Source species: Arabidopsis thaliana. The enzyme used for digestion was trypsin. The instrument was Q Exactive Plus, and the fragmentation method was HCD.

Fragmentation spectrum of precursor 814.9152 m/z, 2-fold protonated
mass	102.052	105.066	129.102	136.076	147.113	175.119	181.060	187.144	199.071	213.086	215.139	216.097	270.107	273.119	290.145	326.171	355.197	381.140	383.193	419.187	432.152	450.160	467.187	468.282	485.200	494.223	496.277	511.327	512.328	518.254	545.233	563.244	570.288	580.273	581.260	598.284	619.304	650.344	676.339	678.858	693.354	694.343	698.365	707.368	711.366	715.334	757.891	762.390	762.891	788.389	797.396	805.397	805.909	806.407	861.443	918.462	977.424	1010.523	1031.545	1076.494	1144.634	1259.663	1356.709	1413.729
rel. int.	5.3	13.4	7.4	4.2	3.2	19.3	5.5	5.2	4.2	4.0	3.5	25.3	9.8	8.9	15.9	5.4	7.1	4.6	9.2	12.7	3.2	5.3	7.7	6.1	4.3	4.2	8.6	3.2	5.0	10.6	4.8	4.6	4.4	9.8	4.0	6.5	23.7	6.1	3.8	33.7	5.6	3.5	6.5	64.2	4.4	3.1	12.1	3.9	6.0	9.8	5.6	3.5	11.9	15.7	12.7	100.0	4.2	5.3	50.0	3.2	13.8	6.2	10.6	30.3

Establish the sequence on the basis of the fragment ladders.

Converting the precursor at m/z 814.9152 (2+) to neutral mass gives 1627.816 Da.

Here is the y series, read from the C-terminus and starting from water plus a proton (19.018):
y1 175.119: +156.101 = R
y2 290.145: +115.026 = D
y3 419.187: +129.042 = E
y4 518.254: +99.067 = V
y5 619.304: +101.050 = T
y(n) 861.443: +242.139 = possibly E + L/I, or K + N (order not shown)
y(n) 918.462: +57.019 = G
y(n) 1031.545: +113.083 = L/I
y(n) 1144.634: +113.089 = L/I
y(n) 1259.663: +115.029 = D
y(n) 1356.709: +97.046 = P
y(n) 1413.729: +57.020 = G
Delta mass, final y ion to intact peptide (MH+): 215.09 = possibly N + T, or Q + S (order not shown)

The b ions, taken from the N-terminus, build up from a proton (1.007):
b2 216.097: +215.090 = possibly N + T, or Q + S (order not shown)
b3 273.119: +57.022 = G
b5 485.200: +212.081 = possibly D + P (order not shown)
b6 598.284: +113.084 = L/I
b7 711.366: +113.082 = L/I
b9 1010.523: +299.157 = possibly L/I + W (order not shown)

These steps get as far as (215.090 Da)GPDLLG(242.139 Da)TVEDR, leaving the gaps open. L = Leu or Ile.

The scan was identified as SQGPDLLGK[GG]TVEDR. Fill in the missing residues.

The gap of 215.090 is SQ, calculated 215.091.
The gap of 242.139 is K[GG], calculated 242.138.
The whole peptide comes to 1627.817 Da, against 1627.816 measured.

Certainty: confident
Assigned peaks: y1 +R 175.119; y2 +D 290.145; y3 +E 419.187; y4 +V 518.254; y5 +T 619.304; y6 +K[GG] 861.443; y7 +G 918.462; y8 +L 1031.545; y9 +L 1144.634; y10 +D 1259.663; y11 +P 1356.709; y11^2 678.858; y12 +G 1413.729; y12^2 707.368; b2 +SQ 216.097; b3 +G 273.119; b5 +PD 485.200; b6 +L 598.284; b7 +L 711.366; b9 +GK[GG] 1010.523; y12-18^2 698.365; y13-18^2 762.390; y13-17^2 762.891; b2-17 199.071; b5-18 467.187; b6-18 580.273; b6-17 581.260; b7-18 693.354; b7-17 694.343; a6 570.288; precursor-18^2 805.909; precursor-17^2 806.407; internal-PD 213.086; internal-GPD 270.107; internal-PDL 326.171; internal-GPDL 383.193; internal-PDLLG 496.277